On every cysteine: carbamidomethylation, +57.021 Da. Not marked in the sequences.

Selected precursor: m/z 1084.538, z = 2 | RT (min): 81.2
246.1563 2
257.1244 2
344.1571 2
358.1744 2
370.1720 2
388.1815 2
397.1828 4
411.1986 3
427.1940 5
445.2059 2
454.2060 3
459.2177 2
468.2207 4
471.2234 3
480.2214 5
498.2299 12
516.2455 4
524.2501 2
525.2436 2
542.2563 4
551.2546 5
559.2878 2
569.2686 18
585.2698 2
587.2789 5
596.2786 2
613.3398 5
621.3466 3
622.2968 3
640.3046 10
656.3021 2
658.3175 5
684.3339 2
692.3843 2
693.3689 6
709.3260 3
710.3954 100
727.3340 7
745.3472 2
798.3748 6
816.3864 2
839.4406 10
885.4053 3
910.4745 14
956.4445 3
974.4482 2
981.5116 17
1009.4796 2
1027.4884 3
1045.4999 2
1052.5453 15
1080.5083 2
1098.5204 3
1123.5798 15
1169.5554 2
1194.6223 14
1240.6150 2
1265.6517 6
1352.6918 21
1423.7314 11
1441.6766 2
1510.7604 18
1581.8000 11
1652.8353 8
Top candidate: ATGTGGAAASASAAAAAAEPPGGGVRA, probability 99%
Mods: none; Molecular formula: C88H146N30O34; Share of listed intensity explained: 85%; Precursor neutral mass: 2167.061 Da; Specificity: one end was not made by the enzyme
Matched peaks: 246.1563 -> y2, 613.3398 -> y7, 710.3954 -> y8, 839.4406 -> y9, 910.4745 -> y10, 981.5116 -> y11, 1052.5453 -> y12, 1123.5798 -> y13, 1194.6223 -> y14, 1265.6517 -> y15, 1352.6918 -> y16, 1423.7314 -> y17, 1510.7604 -> y18, 1581.8000 -> y19, 1652.8353 -> y20, 388.1815 -> b5, 445.2059 -> b6, 516.2455 -> b7, 587.2789 -> b8, 658.3175 -> b9, 745.3472 -> b10, 816.3864 -> b11, 974.4482 -> b13, 1045.4999 -> b14, 693.3689 -> y8-NH3, 370.1720 -> b5-H2O, 427.1940 -> b6-H2O, 498.2299 -> b7-H2O, 569.2686 -> b8-H2O, 640.3046 -> b9-H2O, 727.3340 -> b10-H2O, 798.3748 -> b11-H2O, 885.4053 -> b12-H2O, 956.4445 -> b13-H2O, 1027.4884 -> b14-H2O, 1098.5204 -> b15-H2O, 1169.5554 -> b16-H2O, 559.2878 -> a8, 257.1244 -> GGAA internal

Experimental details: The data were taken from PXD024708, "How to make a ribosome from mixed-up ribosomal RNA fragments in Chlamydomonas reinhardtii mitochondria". Species sampled: Chlamydomonas reinhardtii. The study characterises the mitochondrial ribosome of the green alga Chlamydomonas reinhardtii by biochemistry, cryo-EM, cryo-ET and amiRNA knockdowns. Mitoribosomes were isolated from purified mitochondria by sucrose density gradients, and gradient fractions were analysed by nanoLC-MS/MS to identify their protein composition. Only one run is deposited here. Proteolysis was carried out with trypsin. MS/MS acquired on Q Exactive.